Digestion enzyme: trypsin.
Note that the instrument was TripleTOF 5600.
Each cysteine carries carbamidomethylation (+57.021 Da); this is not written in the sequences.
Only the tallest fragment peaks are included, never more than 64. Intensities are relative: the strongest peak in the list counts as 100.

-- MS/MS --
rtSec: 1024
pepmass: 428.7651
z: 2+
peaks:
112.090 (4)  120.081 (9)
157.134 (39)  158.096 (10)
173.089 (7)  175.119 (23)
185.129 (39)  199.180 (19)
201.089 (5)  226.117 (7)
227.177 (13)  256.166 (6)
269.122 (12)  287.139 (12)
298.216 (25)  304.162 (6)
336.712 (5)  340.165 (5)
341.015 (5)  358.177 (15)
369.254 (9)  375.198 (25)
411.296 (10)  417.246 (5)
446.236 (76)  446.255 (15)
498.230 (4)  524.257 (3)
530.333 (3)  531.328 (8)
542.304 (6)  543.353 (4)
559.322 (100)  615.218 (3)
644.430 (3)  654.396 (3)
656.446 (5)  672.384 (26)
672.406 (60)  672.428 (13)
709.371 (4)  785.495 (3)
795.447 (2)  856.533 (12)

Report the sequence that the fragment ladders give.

The 2+ precursor at m/z 428.7651 corresponds to a neutral mass of 855.516 Da.

With water plus a proton (19.018) as the starting point, the y ladder from the C-terminus reads:
y1 175.119: +156.101 = R
y2 304.162: +129.043 = E
y3 375.198: +71.036 = A
y4 446.236: +71.038 = A
y5 559.322: +113.086 = L/I
y6 672.406: +113.084 = L/I
y7 785.495: +113.089 = L/I
Gap from the last y ion to MH+: 71.03 = A

Start at 1.007 (a proton) and follow the b series from the N-terminus:
b2 185.129: +184.122 = possibly A + L/I
b3 298.216: +113.087 = L/I
b4 411.296: +113.080 = L/I

The match is the peptide ALILAAER. Its calculated mass is 855.518 Da. The ladders do not distinguish L from I.

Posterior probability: 0.99
Peak identities: 175.12 = y1, 304.16 = y2, 375.20 = y3, 446.24 = y4, 559.32 = y5, 672.41 = y6, 336.71 = y6++, 785.50 = y7, 185.13 = b2, 298.22 = b3, 411.30 = b4, 158.10 = y1-NH3, 287.14 = y2-NH3, 358.18 = y3-NH3, 542.30 = y5-NH3, 654.40 = y6-H2O, 157.13 = a2, 856.53 = p, 173.09 = internal AE-CO, 199.18 = internal LI-CO, 201.09 = internal AE, 227.18 = internal LI, 256.17 = internal LAA, 369.25 = internal ILAA, 112.09 = Imm-R-NH3